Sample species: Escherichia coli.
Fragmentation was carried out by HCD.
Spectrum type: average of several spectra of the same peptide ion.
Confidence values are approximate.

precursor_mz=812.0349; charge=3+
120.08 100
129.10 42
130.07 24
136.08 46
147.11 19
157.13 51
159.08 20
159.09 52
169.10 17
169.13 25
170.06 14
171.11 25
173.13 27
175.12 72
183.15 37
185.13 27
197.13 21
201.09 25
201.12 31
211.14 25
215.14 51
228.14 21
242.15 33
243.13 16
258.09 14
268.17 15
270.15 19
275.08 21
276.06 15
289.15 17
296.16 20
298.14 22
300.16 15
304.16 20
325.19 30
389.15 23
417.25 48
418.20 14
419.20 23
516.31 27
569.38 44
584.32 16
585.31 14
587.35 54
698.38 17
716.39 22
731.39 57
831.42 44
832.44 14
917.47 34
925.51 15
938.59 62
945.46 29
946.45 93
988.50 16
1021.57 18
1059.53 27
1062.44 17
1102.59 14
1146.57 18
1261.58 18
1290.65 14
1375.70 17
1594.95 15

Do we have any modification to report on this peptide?
Modified: yes (cyclisation to pyroglutamate on E1, oxidation on M6, carbamidomethylation on C7 and deamidation on N14).

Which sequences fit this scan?
E(-18.01)LAGWM(+15.99)C(+57.02)DVLDSIN(+0.98)DEAVIER
Estimated confidence: very high, 98%

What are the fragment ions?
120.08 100 n/a
129.10 42 n/a
130.07 24 n/a
136.08 46 n/a
147.11 19 n/a
157.13 51 n/a
159.08 20 n/a
159.09 52 Imm-W
169.10 17 n/a
169.13 25 n/a
170.06 14 n/a
171.11 25 n/a
173.13 27 n/a
175.12 72 y1
183.15 37 n/a
185.13 27 n/a
197.13 21 a2
201.09 25 n/a
201.12 31 n/a
211.14 25 n/a
215.14 51 n/a
228.14 21 n/a
242.15 33 internal LAG
243.13 16 n/a
258.09 14 n/a
268.17 15 a3
270.15 19 n/a
275.08 21 n/a
276.06 15 n/a
289.15 17 n/a
296.16 20 b3
298.14 22 n/a
300.16 15 internal EAV
304.16 20 y2
325.19 30 n/a
389.15 23 n/a
417.25 48 y3
418.20 14 n/a
419.20 23 n/a
516.31 27 y4
569.38 44 n/a
584.32 16 n/a
585.31 14 n/a
587.35 54 y5
698.38 17 y6-H2O
716.39 22 y6
731.39 57 n/a
831.42 44 y7
832.44 14 n/a
917.47 34 n/a
925.51 15 n/a
938.59 62 n/a
945.46 29 n/a
946.45 93 y8
988.50 16 n/a
1021.57 18 n/a
1059.53 27 y9
1062.44 17 n/a
1102.59 14 n/a
1146.57 18 y10
1261.58 18 y11
1290.65 14 n/a
1375.70 17 n/a
1594.95 15 n/a